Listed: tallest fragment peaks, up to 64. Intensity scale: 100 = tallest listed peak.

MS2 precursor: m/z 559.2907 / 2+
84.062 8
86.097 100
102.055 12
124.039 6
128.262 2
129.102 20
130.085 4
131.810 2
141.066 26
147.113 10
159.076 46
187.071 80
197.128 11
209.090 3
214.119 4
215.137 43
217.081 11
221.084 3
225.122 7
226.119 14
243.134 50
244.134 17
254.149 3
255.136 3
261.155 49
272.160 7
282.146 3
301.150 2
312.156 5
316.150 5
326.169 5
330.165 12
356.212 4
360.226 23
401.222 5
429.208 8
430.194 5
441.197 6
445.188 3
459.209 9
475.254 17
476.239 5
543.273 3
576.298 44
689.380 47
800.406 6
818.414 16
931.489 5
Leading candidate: GELEITDVNK [0.99]
Mods: none
Molecular formula: C47H80N12O19
Theoretical neutral mass: 1116.5663 Da
From protein: Glucose-1-phosphate thymidylyltransferase (cps2L, Q9ZIH6)
Organism: Streptococcus pneumoniae
Measured neutral mass: 1116.567 Da
Fragment assignments:
- 86.097: L/I immonium
- 187.071: b2+
- 243.134: internal-EL
- 261.155: y2+
- 689.380: y6+
- 159.076: a2+
- 576.298: y5+
- 215.137: internal-IT
- 360.226: y3+
- 129.102: y1-H2O+
- 475.254: y4+
- 818.414: y7+
- 102.055: E immonium
- 330.165: internal-ITD
- 217.081: internal-TD
- 197.128: internal-IT-H2O
- 147.113: y1+
- 459.209: internal-EITD
- 225.122: internal-EL-H2O
- 272.160: a3+
- 800.406: y7-H2O+
- 430.194: internal-TDVN
- 312.156: internal-ITD-H2O
- 316.150: internal-TDV
- 130.085: y1-NH3+
- 214.119: internal-VN
- 282.146: b3-H2O+

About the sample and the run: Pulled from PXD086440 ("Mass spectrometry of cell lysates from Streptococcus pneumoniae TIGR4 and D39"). Organisms in this study: Streptococcus pneumoniae TIGR4 and Streptococcus pneumoniae D39. Sample details: strain: D39; genotype: wild type; material: cell lysate; extract: size-exclusion fractions 4-5, >10 kDa, SDS-PAGE band. Protease used: trypsin. Instrument of acquisition: Q Exactive HF.